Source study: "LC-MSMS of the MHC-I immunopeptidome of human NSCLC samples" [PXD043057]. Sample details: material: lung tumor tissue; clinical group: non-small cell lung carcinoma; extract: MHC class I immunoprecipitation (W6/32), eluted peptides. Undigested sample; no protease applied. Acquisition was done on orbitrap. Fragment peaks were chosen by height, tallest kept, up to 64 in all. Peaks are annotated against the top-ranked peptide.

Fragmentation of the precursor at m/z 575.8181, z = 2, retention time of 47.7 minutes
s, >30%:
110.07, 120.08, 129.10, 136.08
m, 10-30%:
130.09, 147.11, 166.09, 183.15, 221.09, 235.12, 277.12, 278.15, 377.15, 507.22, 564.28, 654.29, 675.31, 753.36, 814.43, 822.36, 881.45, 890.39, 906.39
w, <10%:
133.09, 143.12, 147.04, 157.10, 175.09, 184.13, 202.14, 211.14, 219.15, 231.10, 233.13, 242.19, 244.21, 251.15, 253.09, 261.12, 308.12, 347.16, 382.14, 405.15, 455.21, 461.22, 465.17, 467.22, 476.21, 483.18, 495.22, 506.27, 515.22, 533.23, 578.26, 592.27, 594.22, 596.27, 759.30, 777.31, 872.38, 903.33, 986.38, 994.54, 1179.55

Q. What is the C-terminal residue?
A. K, that is, lysine.

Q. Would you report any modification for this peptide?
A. Nope.

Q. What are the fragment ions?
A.
ion	m/z
a2	129.10
immonium F	120.08
y6	753.36
y7	881.45
y2	278.15
y1	147.11
y5	654.29
y1-NH3	130.09
y4	507.22
internal FND	377.15
b2	157.10
a3	242.19
internal VFND	476.21
y2-NH3	261.12
y8	994.54

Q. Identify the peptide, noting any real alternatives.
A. GVIKVFNDMK (prob. 99%)